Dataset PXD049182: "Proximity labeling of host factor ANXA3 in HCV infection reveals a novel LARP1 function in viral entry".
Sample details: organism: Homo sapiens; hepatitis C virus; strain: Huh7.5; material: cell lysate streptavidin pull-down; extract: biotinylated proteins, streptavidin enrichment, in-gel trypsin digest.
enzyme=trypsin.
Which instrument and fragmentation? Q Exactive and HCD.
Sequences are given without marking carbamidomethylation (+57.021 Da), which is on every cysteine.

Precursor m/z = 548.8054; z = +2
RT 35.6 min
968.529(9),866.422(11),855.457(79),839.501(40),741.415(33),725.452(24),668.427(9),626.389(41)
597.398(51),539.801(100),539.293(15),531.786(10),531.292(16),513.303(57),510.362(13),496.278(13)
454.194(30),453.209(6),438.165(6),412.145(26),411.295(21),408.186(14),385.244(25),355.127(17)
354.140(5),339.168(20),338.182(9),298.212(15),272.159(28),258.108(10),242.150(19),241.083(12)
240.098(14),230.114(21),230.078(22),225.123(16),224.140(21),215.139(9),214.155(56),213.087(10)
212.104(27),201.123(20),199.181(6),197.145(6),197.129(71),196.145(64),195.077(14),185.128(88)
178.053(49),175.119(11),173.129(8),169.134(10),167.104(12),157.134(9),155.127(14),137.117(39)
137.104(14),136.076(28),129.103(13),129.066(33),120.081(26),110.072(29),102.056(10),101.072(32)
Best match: QENGASVILR(+10.01)
Confidence: high
Matched intensity: 33% | Source protein: Elongation factor 1-delta (EEF1D, P29692) | Protein positions: 39-48 | Measured neutral mass: 1095.596 Da | Residues the ladder does not order: none
Labelled peaks: 101.072 [a1] | 102.056 [imm(E)] | 185.128 [y1] | 230.114 [a2] | 240.098 [b2-18] | 241.083 [b2-17] | 258.108 [b2] | 298.212 [y2] | 354.140 [b3-18] | 355.127 [b3-17] | 411.295 [y3] | 412.145 [b4-17] | 510.362 [y4] | 539.801 [precursor-18^2+] | 597.398 [y5] | 668.427 [y6] | 725.452 [y7] | 839.501 [y8] | 968.529 [y9]